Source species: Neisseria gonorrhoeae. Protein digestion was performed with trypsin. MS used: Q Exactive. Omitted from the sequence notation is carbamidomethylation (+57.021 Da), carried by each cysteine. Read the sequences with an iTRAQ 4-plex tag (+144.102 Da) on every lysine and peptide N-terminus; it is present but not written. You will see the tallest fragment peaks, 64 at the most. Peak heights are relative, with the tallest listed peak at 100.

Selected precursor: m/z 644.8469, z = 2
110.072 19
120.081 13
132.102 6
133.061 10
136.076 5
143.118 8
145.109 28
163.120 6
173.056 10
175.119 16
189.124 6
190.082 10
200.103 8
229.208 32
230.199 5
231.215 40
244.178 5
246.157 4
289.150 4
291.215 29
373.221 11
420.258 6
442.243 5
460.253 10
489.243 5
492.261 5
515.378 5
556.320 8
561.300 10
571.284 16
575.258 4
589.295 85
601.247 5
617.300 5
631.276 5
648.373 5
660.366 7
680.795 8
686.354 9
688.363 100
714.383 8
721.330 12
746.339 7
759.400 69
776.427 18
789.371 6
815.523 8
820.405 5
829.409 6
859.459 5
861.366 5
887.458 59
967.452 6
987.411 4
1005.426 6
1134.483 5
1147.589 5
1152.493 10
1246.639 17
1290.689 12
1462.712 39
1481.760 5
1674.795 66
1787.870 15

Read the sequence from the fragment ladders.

Precursor record: m/z 644.8469 | charge 2+ | neutral mass 1287.679 Da.

In the y series, reading runs from the C-terminus and begins at water plus a proton (19.018):
y1 133.061: +114.043 = N
y2 190.082: +57.021 = G
y3 289.150: +99.068 = V
What remains between the final y ion and the whole peptide (MH+)? 999.54 = an open gap

b series read N-terminus first; origin at a proton (1.007):
b1 244.178: +243.171 = V with the terminal +144.10
b2 373.221: +129.043 = E
b3 460.253: +87.032 = S
b4 589.295: +129.042 = E
b5 688.363: +99.068 = V
b6 759.400: +71.037 = A
b7 887.458: +128.058 = Q

Between the cleavages of b 887.458 and y 289.150, by the precursor mass: 113.09 = L/I

Peptide matched to the spectrum: VESEVAQIVGN, computed mass 1287.679 Da. The masses do not tell L from I, so that choice is not read from the ladders.

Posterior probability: 99%
Annotation:
| m/z | ion |
|---|---|
| 688.36 | b5+ |
| 589.30 | b4+ |
| 759.40 | b6+ |
| 887.46 | b7+ |
| 145.11 | whole tag |
| 571.28 | b4-H2O+ |
| 373.22 | b2+ |
| 173.06 | y2-NH3+ |
| 460.25 | b3+ |
| 133.06 | y1+ |
| 561.30 | a4+ |
| 190.08 | y2+ |
| 200.10 | AQ internal |
| 660.37 | a5+ |
| 244.18 | b1+ |
| 442.24 | b3-H2O+ |
| 859.46 | a7+ |
| 289.15 | y3+ |